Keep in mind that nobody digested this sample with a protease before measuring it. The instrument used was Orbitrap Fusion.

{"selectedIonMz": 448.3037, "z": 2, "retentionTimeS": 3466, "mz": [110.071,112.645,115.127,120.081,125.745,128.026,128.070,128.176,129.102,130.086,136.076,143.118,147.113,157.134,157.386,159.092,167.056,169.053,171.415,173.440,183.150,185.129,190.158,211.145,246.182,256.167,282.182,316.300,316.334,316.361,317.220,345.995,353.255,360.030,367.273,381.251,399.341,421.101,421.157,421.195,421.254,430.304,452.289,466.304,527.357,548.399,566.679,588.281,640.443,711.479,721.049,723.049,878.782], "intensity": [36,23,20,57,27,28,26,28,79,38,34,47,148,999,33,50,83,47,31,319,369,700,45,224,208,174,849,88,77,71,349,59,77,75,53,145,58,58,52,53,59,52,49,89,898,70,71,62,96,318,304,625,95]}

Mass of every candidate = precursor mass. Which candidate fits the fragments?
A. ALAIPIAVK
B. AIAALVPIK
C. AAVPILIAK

A, namely ALAIPIAVK. In terms of matched b and y ions, the counts are 10 for A, 5 for B and 2 for C.

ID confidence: high
Annotation: 129.102 y1-H2O | 130.086 y1-NH3 | 147.113 y1 | 157.134 a2 | 183.150 int(IP-CO) | 185.129 b2 | 211.145 int(IP) | 246.182 y2 | 256.167 b3 | 282.182 int(AIP) | 317.220 y3 | 381.251 int(PIAV) | 430.304 y4 | 466.304 b5 | 527.357 y5 | 640.443 y6 | 711.479 y7